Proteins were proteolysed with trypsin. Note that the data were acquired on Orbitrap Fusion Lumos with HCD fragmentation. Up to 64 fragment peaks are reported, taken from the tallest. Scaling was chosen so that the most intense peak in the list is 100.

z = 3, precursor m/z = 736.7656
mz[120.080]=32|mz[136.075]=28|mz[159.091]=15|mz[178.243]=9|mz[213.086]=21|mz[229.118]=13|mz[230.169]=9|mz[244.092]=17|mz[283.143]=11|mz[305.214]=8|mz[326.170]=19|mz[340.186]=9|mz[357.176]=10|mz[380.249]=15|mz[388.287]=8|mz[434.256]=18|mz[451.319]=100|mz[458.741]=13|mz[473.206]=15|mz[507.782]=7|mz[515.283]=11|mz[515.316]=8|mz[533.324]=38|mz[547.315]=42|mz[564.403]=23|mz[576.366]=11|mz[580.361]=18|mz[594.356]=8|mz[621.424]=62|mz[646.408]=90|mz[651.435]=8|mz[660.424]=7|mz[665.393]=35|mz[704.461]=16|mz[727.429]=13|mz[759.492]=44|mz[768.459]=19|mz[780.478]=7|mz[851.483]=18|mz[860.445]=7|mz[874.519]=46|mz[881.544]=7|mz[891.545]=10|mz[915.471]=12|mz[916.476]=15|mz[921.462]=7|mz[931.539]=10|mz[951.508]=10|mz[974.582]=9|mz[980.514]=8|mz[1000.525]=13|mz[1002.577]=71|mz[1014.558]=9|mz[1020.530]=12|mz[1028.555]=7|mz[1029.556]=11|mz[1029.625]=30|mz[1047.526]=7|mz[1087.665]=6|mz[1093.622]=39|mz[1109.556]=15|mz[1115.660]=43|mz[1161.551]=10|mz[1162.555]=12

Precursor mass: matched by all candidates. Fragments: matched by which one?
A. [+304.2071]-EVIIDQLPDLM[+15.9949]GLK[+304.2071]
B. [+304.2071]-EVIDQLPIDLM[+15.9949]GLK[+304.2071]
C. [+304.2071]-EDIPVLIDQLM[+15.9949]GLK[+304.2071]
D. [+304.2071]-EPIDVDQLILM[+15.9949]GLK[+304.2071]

Option A, [+304.2071]-EVIIDQLPDLM[+15.9949]GLK[+304.2071]. Matched ions (b and y): 14 for A, 9 for B, 6 for C and 6 for D.

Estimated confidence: 99%
Marked peaks:
451.319	y1+
646.408	b3+
1002.577	b6+
621.424	y3+
874.519	b5+
759.492	b4+
1115.660	b7+
547.315	y7++
1093.622	y7+
533.324	b2+
1029.625	y7-CH4SO+
564.403	y2+
213.086	int PD
326.170	int LPD
768.459	y4+
434.256	b1+
244.092	int DQ
704.461	y4-CH4SO+
473.206	int PDLM[+15.9949]
229.118	int ID
357.176	int IDQ
974.582	a6+
515.316	b2-H2O+
305.214	cleaved tag
881.544	y5+
1087.665	a7+